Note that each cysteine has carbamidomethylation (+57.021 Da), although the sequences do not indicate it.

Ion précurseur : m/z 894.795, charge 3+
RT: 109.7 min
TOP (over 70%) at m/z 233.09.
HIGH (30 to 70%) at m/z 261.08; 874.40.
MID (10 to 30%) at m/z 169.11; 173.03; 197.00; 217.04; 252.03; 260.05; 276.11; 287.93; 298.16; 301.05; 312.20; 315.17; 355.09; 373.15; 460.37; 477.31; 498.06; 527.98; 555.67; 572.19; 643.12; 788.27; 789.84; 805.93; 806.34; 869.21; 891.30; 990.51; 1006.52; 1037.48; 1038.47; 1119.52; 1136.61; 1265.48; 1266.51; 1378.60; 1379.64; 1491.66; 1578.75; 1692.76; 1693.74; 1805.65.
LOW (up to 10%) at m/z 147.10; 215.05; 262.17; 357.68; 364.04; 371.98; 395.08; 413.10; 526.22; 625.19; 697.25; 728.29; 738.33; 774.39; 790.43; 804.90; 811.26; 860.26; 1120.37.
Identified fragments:
mz,ion
233.09,a2+
874.40,y7+
261.08,b2+
1265.48,y10+
1037.48,y8+
1266.51,y10+ iso1
806.34,b7+
789.84,y13++
1378.60,y11+
260.05,y2+
460.37,y11+++ or y4+
1692.76,y14+
1038.47,y8+ iso1
1578.75,y13+
312.20,y5++
1491.66,y12+
990.51,b9+
498.06,y12+++
373.15,y3+
1379.64,y11+ iso1
355.09,y3-H2O+
788.27,b7-H2O+
572.19,b5-H2O+
1693.74,y14+ iso1
1136.61,y9+
1119.52,y9-NH3+
147.10,y1+
Likeliest peptide: M[+15.9949]LTDLESAINSLIEVYHNYSLLK (confidence 99%)
Modified residues: oxidation on M1 | Chemical formula: C120H192N28O39S | Theoretical neutral mass: 2681.3622 Da | Bonds covered: 14 of 22 | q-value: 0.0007 | Stretches of unproven order: M1-L2, T3-S7, A8-I9, H17-N18, Y19-S20

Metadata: Enzyme used for proteolysis: trypsin. Precursors were fragmented using HCD. MS2 resolution: low (0.5 m/z tolerance).